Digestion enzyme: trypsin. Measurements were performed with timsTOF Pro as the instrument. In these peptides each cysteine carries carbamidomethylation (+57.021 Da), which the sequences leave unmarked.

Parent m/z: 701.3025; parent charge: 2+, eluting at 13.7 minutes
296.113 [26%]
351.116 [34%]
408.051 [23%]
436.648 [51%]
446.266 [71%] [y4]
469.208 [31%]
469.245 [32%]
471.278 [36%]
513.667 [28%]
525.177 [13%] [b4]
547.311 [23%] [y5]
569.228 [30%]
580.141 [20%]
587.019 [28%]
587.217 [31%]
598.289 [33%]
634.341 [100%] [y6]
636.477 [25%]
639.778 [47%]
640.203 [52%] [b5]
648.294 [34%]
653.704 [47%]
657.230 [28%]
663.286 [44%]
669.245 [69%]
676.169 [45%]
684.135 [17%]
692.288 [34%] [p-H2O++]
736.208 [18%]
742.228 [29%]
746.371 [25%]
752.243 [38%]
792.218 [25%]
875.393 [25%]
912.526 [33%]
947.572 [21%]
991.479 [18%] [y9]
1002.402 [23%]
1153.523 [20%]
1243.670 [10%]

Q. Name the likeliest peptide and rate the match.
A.
1. SYCNDQSTGEIK - secure

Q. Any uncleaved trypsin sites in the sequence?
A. Zero.

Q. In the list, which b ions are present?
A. b4 and b5.

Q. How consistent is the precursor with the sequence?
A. Compared with the calculated m/z (701.3012), the error amounts to +1.9 ppm.

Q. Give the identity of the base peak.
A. What appears at m/z 634.341 is y6, namely the last 6 residues (STGEIK), charge 1+.